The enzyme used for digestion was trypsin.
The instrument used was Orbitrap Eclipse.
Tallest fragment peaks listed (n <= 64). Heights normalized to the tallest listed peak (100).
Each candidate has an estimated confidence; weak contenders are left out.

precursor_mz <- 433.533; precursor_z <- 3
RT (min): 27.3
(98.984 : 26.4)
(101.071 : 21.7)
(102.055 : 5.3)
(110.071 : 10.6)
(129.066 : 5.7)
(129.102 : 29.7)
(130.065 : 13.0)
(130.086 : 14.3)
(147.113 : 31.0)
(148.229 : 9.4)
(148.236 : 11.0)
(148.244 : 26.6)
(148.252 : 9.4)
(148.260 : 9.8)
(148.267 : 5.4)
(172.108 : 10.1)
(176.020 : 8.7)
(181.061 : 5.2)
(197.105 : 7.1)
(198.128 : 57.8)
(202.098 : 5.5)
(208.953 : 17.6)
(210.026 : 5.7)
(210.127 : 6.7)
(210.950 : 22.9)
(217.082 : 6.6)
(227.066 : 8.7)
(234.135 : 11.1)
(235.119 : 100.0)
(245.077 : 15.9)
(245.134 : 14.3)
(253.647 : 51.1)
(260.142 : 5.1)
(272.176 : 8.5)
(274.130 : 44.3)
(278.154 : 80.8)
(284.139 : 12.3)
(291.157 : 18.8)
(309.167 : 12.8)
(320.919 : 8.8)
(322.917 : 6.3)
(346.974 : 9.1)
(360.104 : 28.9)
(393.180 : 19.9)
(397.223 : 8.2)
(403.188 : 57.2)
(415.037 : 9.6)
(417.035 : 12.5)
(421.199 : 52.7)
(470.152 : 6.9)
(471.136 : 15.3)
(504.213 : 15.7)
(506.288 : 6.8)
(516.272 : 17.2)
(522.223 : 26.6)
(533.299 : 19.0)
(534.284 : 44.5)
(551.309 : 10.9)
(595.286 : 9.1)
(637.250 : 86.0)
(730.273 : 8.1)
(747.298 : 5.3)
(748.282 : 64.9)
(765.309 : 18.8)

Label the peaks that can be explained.
147.113 y1 +K, 278.154 y2 +M, 393.180 y3 +D, 522.223 y4 +E, 637.250 y5 +D, 765.309 y6 +Q, 235.119 b2 +HP, 421.199 b3 +W, 534.284 b4 +L, 129.102 y1-H2O, 130.086 y1-NH3, 260.142 y2-H2O, 504.213 y4-H2O, 747.298 y6-H2O, 748.282 y6-NH3, 403.188 b3-H2O, 202.098 b3-H2O²⁺, 516.272 b4-H2O, 506.288 a4, 217.082 DE-CO internal, 227.066 DE-H2O internal, 245.077 DE internal, 284.139 PW internal, 360.104 DED internal, 397.223 PWL internal, 101.071 immonium Q, 102.055 immonium E, 110.071 immonium H

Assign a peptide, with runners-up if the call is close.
{"HPWLQDEDMK": 0.99}

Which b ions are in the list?
b2, b3 and b4.